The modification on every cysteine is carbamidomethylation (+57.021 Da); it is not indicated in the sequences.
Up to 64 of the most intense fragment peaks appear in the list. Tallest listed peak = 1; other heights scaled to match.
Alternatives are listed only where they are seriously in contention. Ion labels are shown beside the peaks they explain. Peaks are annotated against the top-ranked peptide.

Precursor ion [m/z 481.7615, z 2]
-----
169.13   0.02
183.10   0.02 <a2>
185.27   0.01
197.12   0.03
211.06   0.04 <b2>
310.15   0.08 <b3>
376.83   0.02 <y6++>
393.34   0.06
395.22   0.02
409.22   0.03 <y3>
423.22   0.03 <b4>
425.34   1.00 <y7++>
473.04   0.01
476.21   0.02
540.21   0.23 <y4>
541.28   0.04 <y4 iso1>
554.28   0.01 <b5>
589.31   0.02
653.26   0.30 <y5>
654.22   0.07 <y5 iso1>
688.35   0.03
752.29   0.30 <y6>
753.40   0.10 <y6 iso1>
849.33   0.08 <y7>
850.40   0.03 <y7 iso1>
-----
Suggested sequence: IPVIMM(+15.99)SR, probability 0.85; or IPVIM(+15.99)MSR, probability 0.15
Modified residues: oxidation on M6
Elemental formula: C41H75N11O11S2
Theoretical neutral mass: 961.5089 Da
Backbone bonds with an ion: 5 of 7
Order not fixed by the main ion series: M6-R8

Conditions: The sample originates from Arabidopsis thaliana. Cleavage enzyme: trypsin. Instrument used: LTQ Orbitrap. Expect fragment mass errors of up to 0.5 m/z.